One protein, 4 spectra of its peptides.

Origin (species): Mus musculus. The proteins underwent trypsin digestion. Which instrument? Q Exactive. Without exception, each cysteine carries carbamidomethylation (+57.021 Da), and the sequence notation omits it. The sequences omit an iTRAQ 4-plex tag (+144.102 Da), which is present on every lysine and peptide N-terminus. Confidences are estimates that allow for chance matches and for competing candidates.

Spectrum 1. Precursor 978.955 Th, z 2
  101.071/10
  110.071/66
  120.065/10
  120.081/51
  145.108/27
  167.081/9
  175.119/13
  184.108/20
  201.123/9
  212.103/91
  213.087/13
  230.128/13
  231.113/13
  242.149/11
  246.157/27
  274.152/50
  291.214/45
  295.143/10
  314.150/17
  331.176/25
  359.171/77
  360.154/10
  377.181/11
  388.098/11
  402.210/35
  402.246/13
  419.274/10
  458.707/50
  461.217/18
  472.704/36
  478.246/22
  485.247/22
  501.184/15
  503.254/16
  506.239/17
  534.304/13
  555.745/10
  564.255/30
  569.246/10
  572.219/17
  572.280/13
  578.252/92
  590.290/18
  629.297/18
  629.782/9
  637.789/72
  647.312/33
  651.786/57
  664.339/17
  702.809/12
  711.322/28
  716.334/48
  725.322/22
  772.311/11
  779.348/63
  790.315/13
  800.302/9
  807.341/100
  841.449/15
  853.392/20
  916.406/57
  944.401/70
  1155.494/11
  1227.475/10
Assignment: EQTSGCHPNFFLQFT, very strong, 99%
Interpreted peaks:
  101.071/10 (Q immonium)
  110.071/66 (H immonium)
  120.065/10 (y1)
  120.081/51 (F immonium)
  145.108/27 (tag ion)
  167.081/9 (unknown)
  175.119/13 (unknown)
  184.108/20 (int(PN-CO))
  201.123/9 (unknown)
  212.103/91 (int(PN))
  213.087/13 (unknown)
  230.128/13 (unknown)
  231.113/13 (unknown)
  242.149/11 (int(LQ))
  246.157/27 (a1)
  274.152/50 (b1)
  291.214/45 (unknown)
  295.143/10 (int(FF))
  314.150/17 (unknown)
  331.176/25 (unknown)
  359.171/77 (int(PNF))
  360.154/10 (unknown)
  377.181/11 (y3-H2O)
  388.098/11 (unknown)
  402.210/35 (b2)
  402.246/13 (unknown)
  419.274/10 (unknown)
  458.707/50 (unknown)
  461.217/18 (unknown)
  472.704/36 (b7++)
  478.246/22 (unknown)
  485.247/22 (b3-H2O)
  501.184/15 (unknown)
  503.254/16 (b3)
  506.239/17 (int(PNFF))
  534.304/13 (unknown)
  555.745/10 (unknown)
  564.255/30 (unknown)
  569.246/10 (b9-H2O++)
  572.219/17 (unknown)
  572.280/13 (b4-H2O)
  578.252/92 (b9++)
  590.290/18 (b4)
  629.297/18 (b5-H2O)
  629.782/9 (unknown)
  637.789/72 (unknown)
  647.312/33 (b5)
  651.786/57 (b10++)
  664.339/17 (unknown)
  702.809/12 (unknown)
  711.322/28 (unknown)
  716.334/48 (unknown)
  725.322/22 (b11++)
  772.311/11 (unknown)
  779.348/63 (a6)
  790.315/13 (b6-NH3)
  800.302/9 (unknown)
  807.341/100 (b6)
  841.449/15 (unknown)
  853.392/20 (unknown)
  916.406/57 (a7)
  944.401/70 (b7)
  1155.494/11 (b9)
  1227.475/10 (unknown)

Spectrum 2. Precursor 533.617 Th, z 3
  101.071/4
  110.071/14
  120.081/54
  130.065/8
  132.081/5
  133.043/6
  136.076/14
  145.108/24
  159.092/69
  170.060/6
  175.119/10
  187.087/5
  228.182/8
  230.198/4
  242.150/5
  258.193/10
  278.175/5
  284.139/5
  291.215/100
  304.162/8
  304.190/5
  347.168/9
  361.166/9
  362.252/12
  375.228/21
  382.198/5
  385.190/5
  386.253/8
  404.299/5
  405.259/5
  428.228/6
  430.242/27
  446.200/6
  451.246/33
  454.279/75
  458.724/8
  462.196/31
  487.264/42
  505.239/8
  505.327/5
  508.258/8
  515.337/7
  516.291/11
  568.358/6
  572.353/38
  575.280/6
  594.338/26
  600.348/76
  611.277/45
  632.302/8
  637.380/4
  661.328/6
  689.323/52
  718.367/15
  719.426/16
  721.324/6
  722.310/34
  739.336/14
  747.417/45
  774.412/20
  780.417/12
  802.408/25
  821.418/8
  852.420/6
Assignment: LGDGLFLQCCK, strong, 90%
Interpreted peaks:
  101.071/4 (Q immonium)
  110.071/14 (unknown)
  120.081/54 (F immonium)
  130.065/8 (unknown)
  132.081/5 (unknown)
  133.043/6 (C(cam) immonium)
  136.076/14 (unknown)
  145.108/24 (tag ion)
  159.092/69 (unknown)
  170.060/6 (unknown)
  175.119/10 (unknown)
  187.087/5 (unknown)
  228.182/8 (unknown)
  230.198/4 (a1)
  242.150/5 (int(LQ))
  258.193/10 (b1)
  278.175/5 (unknown)
  284.139/5 (unknown)
  291.215/100 (y1)
  304.162/8 (unknown)
  304.190/5 (unknown)
  347.168/9 (unknown)
  361.166/9 (unknown)
  362.252/12 (unknown)
  375.228/21 (unknown)
  382.198/5 (unknown)
  385.190/5 (unknown)
  386.253/8 (unknown)
  404.299/5 (unknown)
  405.259/5 (unknown)
  428.228/6 (unknown)
  430.242/27 (b3)
  446.200/6 (unknown)
  451.246/33 (y2)
  454.279/75 (unknown)
  458.724/8 (unknown)
  462.196/31 (unknown)
  487.264/42 (b4)
  505.239/8 (unknown)
  505.327/5 (unknown)
  508.258/8 (unknown)
  515.337/7 (unknown)
  516.291/11 (unknown)
  568.358/6 (unknown)
  572.353/38 (a5)
  575.280/6 (unknown)
  594.338/26 (unknown)
  600.348/76 (b5)
  611.277/45 (y3)
  632.302/8 (unknown)
  637.380/4 (unknown)
  661.328/6 (unknown)
  689.323/52 (unknown)
  718.367/15 (unknown)
  719.426/16 (a6)
  721.324/6 (y4-H2O)
  722.310/34 (y4-NH3)
  739.336/14 (y4)
  747.417/45 (b6)
  774.412/20 (unknown)
  780.417/12 (unknown)
  802.408/25 (unknown)
  821.418/8 (unknown)
  852.420/6 (y5)

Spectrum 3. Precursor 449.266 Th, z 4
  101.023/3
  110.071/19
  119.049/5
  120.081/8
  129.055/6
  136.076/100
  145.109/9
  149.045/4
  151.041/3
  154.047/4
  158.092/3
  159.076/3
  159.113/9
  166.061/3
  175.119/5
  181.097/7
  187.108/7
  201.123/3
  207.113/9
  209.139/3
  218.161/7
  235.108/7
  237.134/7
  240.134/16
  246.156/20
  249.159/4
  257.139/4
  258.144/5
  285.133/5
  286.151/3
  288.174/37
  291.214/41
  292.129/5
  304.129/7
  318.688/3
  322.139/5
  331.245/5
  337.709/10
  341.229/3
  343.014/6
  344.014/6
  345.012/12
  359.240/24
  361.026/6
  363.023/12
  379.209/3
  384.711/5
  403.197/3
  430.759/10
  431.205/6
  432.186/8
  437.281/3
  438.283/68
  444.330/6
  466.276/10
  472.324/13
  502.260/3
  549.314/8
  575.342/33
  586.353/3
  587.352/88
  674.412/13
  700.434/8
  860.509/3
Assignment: TILDLYASVVHFK, very strong, 99%
Interpreted peaks:
  101.023/3 (unknown)
  110.071/19 (H immonium)
  119.049/5 (unknown)
  120.081/8 (F immonium)
  129.055/6 (unknown)
  136.076/100 (Y immonium)
  145.109/9 (tag ion)
  149.045/4 (unknown)
  151.041/3 (unknown)
  154.047/4 (unknown)
  158.092/3 (unknown)
  159.076/3 (int(AS))
  159.113/9 (int(SV-CO))
  166.061/3 (unknown)
  175.119/5 (unknown)
  181.097/7 (unknown)
  187.108/7 (int(SV))
  201.123/3 (unknown)
  207.113/9 (int(YA-CO))
  209.139/3 (int(VH-CO))
  218.161/7 (a1)
  235.108/7 (int(YA))
  237.134/7 (int(VH))
  240.134/16 (int(ASV-H2O))
  246.156/20 (b1)
  249.159/4 (unknown)
  257.139/4 (int(HF-CO))
  258.144/5 (int(ASV))
  285.133/5 (int(HF))
  286.151/3 (unknown)
  288.174/37 (y3++)
  291.214/41 (y1)
  292.129/5 (unknown)
  304.129/7 (int(YAS-H2O))
  318.688/3 (unknown)
  322.139/5 (int(YAS))
  331.245/5 (a2)
  337.709/10 (y4++)
  341.229/3 (b2-H2O)
  343.014/6 (unknown)
  344.014/6 (unknown)
  345.012/12 (unknown)
  359.240/24 (b2)
  361.026/6 (unknown)
  363.023/12 (unknown)
  379.209/3 (unknown)
  384.711/5 (unknown)
  403.197/3 (unknown)
  430.759/10 (y6++)
  431.205/6 (unknown)
  432.186/8 (unknown)
  437.281/3 (unknown)
  438.283/68 (y2)
  444.330/6 (a3)
  466.276/10 (y7++)
  472.324/13 (b3)
  502.260/3 (unknown)
  549.314/8 (unknown)
  575.342/33 (y3)
  586.353/3 (unknown)
  587.352/88 (b4)
  674.412/13 (y4)
  700.434/8 (b5)
  860.509/3 (y6)

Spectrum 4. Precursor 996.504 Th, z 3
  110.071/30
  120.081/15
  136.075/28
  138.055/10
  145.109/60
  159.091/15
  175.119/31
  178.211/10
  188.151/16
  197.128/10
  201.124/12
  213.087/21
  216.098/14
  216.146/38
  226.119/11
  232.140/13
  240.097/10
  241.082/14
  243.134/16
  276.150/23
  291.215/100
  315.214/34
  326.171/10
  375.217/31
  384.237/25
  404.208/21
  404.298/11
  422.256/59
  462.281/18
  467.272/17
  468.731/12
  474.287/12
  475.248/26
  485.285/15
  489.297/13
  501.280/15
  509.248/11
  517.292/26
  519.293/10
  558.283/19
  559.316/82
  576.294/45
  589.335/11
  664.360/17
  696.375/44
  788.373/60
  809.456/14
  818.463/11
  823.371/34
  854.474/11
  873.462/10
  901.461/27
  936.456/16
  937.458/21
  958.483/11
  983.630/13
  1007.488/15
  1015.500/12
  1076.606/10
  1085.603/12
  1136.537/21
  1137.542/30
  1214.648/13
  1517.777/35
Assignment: AVCTPDIGGQGNTASTVEYILHHMK, very strong, 99%
Interpreted peaks:
  110.071/30 (H immonium)
  120.081/15 (unknown)
  136.075/28 (Y immonium)
  138.055/10 (unknown)
  145.109/60 (tag ion)
  159.091/15 (unknown)
  175.119/31 (unknown)
  178.211/10 (unknown)
  188.151/16 (a1)
  197.128/10 (unknown)
  201.124/12 (int(TV))
  213.087/21 (int(PD))
  216.098/14 (int(NT))
  216.146/38 (b1)
  226.119/11 (unknown)
  232.140/13 (unknown)
  240.097/10 (unknown)
  241.082/14 (unknown)
  243.134/16 (unknown)
  276.150/23 (unknown)
  291.215/100 (y1)
  315.214/34 (b2)
  326.171/10 (int(PDI))
  375.217/31 (unknown)
  384.237/25 (unknown)
  404.208/21 (unknown)
  404.298/11 (unknown)
  422.256/59 (y2)
  462.281/18 (unknown)
  467.272/17 (unknown)
  468.731/12 (unknown)
  474.287/12 (unknown)
  475.248/26 (b3)
  485.285/15 (unknown)
  489.297/13 (unknown)
  501.280/15 (unknown)
  509.248/11 (unknown)
  517.292/26 (unknown)
  519.293/10 (unknown)
  558.283/19 (b4-H2O)
  559.316/82 (y3)
  576.294/45 (b4)
  589.335/11 (unknown)
  664.360/17 (unknown)
  696.375/44 (y4)
  788.373/60 (b6)
  809.456/14 (y5)
  818.463/11 (unknown)
  823.371/34 (unknown)
  854.474/11 (unknown)
  873.462/10 (a7)
  901.461/27 (b7)
  936.456/16 (unknown)
  937.458/21 (unknown)
  958.483/11 (b8)
  983.630/13 (unknown)
  1007.488/15 (unknown)
  1015.500/12 (b9)
  1076.606/10 (unknown)
  1085.603/12 (y7)
  1136.537/21 (unknown)
  1137.542/30 (unknown)
  1214.648/13 (y8)
  1517.777/35 (unknown)

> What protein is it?
Probable isocitrate dehydrogenase [NAD] gamma 2, mitochondrial (Q8BPC6).

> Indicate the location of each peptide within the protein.
TILDLYASVVHFK (134-146), LGDGLFLQCCK (224-234), AVCTPDIGGQGNTASTVEYILHHMK (357-381), EQTSGCHPNFFLQFT (382-396).

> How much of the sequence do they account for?
Covered: 64 of 396 residues = 16%.